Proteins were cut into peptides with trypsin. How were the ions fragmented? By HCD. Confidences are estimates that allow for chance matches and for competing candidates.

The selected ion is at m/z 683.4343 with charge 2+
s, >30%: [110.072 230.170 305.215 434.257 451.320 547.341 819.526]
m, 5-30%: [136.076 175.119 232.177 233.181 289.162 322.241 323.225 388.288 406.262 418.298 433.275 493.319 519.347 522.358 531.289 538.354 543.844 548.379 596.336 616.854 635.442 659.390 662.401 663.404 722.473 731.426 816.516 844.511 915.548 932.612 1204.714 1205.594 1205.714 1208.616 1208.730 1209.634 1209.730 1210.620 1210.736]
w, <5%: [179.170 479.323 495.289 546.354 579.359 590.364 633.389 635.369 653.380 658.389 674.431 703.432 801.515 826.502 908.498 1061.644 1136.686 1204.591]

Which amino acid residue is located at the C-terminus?
K (lysine).

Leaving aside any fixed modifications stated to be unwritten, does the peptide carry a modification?
Yes, namely a TMTpro tag on the N-terminus and a TMTpro tag on K7.

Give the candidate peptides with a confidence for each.
[TMTpro]-ELPSLAK[TMTpro] (high)

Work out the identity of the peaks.
y1 = 451.320, y2 = 522.358, y3 = 635.442, y4 = 722.473, y5 = 819.526, y6 = 932.612, b1 = 434.257, b2 = 547.341, b4 = 731.426, b5 = 844.511, b6 = 915.548, y5-H2O = 801.515, b5-H2O = 826.502, a1 = 406.262, a2 = 519.347, a4 = 703.432, a5 = 816.516, prec-H2O^2 = 674.431, whole tag = 305.215

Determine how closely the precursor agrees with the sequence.
The calculated m/z comes out at 683.4335, for an error of +1.2 ppm.